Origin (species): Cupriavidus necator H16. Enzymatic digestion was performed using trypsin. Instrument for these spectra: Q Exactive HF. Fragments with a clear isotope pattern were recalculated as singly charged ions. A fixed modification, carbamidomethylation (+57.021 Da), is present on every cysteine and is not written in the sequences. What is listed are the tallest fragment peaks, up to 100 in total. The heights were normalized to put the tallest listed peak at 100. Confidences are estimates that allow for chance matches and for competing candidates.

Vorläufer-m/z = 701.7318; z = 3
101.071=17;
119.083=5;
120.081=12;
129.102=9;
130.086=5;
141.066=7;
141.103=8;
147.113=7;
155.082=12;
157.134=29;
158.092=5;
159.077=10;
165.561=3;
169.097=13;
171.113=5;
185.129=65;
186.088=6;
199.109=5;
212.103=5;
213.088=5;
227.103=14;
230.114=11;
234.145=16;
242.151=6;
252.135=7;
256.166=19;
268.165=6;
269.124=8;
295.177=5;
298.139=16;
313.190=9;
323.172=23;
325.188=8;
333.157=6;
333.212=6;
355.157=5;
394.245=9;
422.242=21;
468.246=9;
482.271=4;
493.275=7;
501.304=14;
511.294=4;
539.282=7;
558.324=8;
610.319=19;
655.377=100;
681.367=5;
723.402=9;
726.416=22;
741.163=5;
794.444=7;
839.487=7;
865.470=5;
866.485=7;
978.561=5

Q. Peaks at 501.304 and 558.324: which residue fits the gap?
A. It works out to 57.020, which fits glycine (G) (residue mass 57.021).

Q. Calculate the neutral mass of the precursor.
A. Multiplying (m/z − 1.00728) by 3 gives a neutral mass of 2102.174 Da.

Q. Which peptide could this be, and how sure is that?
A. IAAPEAGIAALGTQLAPGPAVSK
Confidence in the match: very strong, 99%

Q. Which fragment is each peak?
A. 101.071 [immonium Q] | 129.102 [y1-18] | 130.086 [y1-17] | 141.066 [internal-GT-18] | 141.103 [internal-AP-28] | 147.113 [y1] | 155.082 [internal-PG] | 157.134 [a2] | 159.077 [internal-GT] | 169.097 [internal-AP] | 171.113 [internal-GI] | 185.129 [b2] | 199.109 [internal-PE-28] | 212.103 [internal-TQ-18] | 227.103 [internal-PE] | 230.114 [internal-TQ] | 234.145 [y2] | 242.151 [y5-18^2] | 252.135 [internal-PGP] | 256.166 [b3] | 268.165 [internal-PAV] | 298.139 [internal-APE] | 323.172 [internal-APGP] | 325.188 [internal-GPAV] | 333.212 [y3] | 422.242 [internal-PGPAV] | 468.246 [internal-PEAGI] | 501.304 [y5] | 539.282 [internal-PEAGIA] | 558.324 [y6] | 610.319 [b7] | 655.377 [y7] | 723.402 [b8] | 726.416 [y8] | 794.444 [b9] | 865.470 [b10] | 978.561 [b11]

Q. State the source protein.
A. Hydrogenase maturation factor HypB (hypB, P31902), residues 337 to 359.

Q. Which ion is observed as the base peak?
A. m/z 655.377 is due to y7, that is, the last 7 residues (PGPAVSK), charge 1+.

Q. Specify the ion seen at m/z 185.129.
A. The peak at m/z 185.129 is b2: the first 2 residues (IA), charge 1+.